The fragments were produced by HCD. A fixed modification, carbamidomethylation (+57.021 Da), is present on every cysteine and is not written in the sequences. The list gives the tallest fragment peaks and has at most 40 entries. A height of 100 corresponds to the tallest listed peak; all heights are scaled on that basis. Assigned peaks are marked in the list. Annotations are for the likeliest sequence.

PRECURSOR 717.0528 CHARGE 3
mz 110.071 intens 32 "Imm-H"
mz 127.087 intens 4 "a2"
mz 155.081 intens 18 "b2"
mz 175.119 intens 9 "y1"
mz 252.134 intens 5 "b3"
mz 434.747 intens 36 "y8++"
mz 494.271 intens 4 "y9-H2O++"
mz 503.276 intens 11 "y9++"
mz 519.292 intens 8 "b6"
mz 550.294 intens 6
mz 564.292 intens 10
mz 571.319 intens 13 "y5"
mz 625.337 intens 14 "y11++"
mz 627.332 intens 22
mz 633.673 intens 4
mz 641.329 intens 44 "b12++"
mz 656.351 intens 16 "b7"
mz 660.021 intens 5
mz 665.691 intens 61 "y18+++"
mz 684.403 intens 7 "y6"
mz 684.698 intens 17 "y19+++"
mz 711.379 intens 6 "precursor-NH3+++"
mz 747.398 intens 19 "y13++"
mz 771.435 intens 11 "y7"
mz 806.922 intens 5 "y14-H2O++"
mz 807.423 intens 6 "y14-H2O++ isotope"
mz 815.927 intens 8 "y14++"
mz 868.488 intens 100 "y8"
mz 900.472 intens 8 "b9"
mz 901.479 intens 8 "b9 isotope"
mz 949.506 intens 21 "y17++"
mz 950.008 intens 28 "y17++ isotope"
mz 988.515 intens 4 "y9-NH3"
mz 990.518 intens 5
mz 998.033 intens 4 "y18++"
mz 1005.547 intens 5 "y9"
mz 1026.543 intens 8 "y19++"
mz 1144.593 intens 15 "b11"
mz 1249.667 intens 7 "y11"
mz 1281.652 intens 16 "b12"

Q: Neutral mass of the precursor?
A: That works out to 2148.137 Da: (m/z − 1.00728) × 3.

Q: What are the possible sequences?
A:
1. PGPPGLHPFPFHPSLGPLER (confidence 99%)